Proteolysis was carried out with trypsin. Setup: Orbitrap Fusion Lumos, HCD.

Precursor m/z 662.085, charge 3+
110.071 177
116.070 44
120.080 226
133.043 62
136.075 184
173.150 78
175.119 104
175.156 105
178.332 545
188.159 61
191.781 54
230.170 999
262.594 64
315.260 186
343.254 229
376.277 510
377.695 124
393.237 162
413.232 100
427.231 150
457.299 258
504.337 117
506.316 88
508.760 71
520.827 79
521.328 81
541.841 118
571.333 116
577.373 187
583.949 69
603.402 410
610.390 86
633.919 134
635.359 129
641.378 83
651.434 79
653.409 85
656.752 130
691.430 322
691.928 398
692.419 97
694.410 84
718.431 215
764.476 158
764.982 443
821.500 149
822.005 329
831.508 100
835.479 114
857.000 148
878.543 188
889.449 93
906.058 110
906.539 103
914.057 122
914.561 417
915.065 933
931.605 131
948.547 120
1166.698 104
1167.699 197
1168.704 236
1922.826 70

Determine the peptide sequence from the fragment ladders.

With m/z 662.085 and charge 3+, the precursor has a neutral mass of 1983.233 Da.

y ladder from the C-terminus, baseline water + proton = 19.018:
y1 376.277: +357.259 = K(+229.16)
y2 504.337: +128.060 = Q
y3 603.402: +99.065 = V
y4 718.431: +115.029 = D
y5 831.508: +113.077 = L/I
Delta (MH+ - last y): 1152.73 = an unassigned stretch

b ladder from the N-terminus, baseline proton = 1.007:
b1 343.254: +342.247 = L/I with the terminal +229.16
b2 457.299: +114.045 = N

The complement of y 831.508 lies 696.44 from b 457.299: an unassigned stretch

Together the steps give [+229.1629]-LN[gap 696.44]LDVQK[+229.1629], with each open stretch written as its mass. I and L are not distinguished.

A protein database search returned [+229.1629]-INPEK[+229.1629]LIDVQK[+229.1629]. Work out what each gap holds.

PEK[+229.1629]L accounts for the 696.44 gap (calc. 696.437).
The peptide's calculated mass is 1983.234 Da.

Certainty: 99%
Ion assignments: 230.170 is cleaved tag | 315.260 is a1 | 343.254 is b1 | 376.277 is y1 | 457.299 is b2 | 504.337 is y2 | 520.827 is b5 2+ | 521.328 is b5 2+ M+1 | 577.373 is b6 2+ | 603.402 is y3 | 633.919 is b7 2+ | 651.434 is y7 2+ | 691.430 is b8 2+ | 691.928 is b8 2+ M+1 | 718.431 is y4 | 764.476 is y9 2+ | 821.500 is y10 2+ | 831.508 is y5